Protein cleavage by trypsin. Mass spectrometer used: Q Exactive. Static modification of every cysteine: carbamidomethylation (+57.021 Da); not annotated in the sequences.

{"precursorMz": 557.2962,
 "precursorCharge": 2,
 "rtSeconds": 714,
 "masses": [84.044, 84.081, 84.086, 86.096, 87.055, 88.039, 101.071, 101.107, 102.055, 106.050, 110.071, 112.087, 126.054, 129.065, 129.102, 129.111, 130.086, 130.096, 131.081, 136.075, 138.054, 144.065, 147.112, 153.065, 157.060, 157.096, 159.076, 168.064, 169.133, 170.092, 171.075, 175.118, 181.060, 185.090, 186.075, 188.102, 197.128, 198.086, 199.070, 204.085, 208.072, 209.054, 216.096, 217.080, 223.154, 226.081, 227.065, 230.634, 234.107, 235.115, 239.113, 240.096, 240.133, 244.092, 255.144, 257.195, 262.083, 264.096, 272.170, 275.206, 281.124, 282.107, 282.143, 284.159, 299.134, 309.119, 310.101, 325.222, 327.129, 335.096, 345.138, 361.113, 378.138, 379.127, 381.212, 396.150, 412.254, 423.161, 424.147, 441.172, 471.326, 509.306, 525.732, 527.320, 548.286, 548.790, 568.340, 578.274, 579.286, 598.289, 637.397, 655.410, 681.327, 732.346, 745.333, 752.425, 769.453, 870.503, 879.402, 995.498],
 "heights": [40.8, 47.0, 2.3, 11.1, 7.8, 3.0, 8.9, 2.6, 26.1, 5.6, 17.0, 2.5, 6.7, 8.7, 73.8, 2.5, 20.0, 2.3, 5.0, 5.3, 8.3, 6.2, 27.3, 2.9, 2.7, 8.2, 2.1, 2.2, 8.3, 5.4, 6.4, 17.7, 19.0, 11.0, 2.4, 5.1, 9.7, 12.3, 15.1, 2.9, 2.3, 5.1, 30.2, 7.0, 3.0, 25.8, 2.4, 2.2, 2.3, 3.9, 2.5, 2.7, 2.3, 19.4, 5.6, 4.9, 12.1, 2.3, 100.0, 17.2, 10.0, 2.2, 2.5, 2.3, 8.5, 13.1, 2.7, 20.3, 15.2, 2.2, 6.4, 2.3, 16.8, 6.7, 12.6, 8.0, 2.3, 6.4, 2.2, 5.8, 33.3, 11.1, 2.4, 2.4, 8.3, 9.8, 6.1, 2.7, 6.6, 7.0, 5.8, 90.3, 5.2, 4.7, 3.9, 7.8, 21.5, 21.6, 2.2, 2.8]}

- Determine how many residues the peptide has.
  10 residues in total.

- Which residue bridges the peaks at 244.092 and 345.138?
  Gap: 101.046 | Match: threonine (T) | Residue mass: 101.048

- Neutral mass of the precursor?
  A neutral mass of 1112.578 Da follows from (m/z − 1.00728) × 2.

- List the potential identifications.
  ENTNPSPVKK
Posterior probability: 0.99

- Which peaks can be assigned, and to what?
  immonium E-H2O at 84.044, immonium K-NH3 at 84.081, immonium N at 87.055, immonium K at 101.107, a1 at 102.055, y1-H2O at 129.102, y1-NH3 at 130.086, y1 at 147.112, a2 at 216.096, b2-H2O at 226.081, b2-NH3 at 227.065, b2 at 244.092, y2-H2O at 257.195, y2 at 275.206, NPS-H2O internal at 281.124, PSP internal at 282.143, SPV internal at 284.159, NPS internal at 299.134, PVK internal at 325.222, b3-H2O at 327.129, b3 at 345.138, PSPV internal at 381.212, SPVK internal at 412.254, b4-H2O at 441.172, y4 at 471.326, PSPVK internal at 509.306, precursor-H2O^2 at 548.286, precursor-H2O^2+i at 548.790, y6-H2O at 637.397, y6 at 655.410, y7-NH3 at 752.425, y7 at 769.453, y8 at 870.503

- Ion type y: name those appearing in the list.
  y1, y2, y4, y6, y7 and y8.

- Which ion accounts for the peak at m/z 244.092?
  It is b2 at m/z 244.092: the first 2 residues (EN), charge 1+.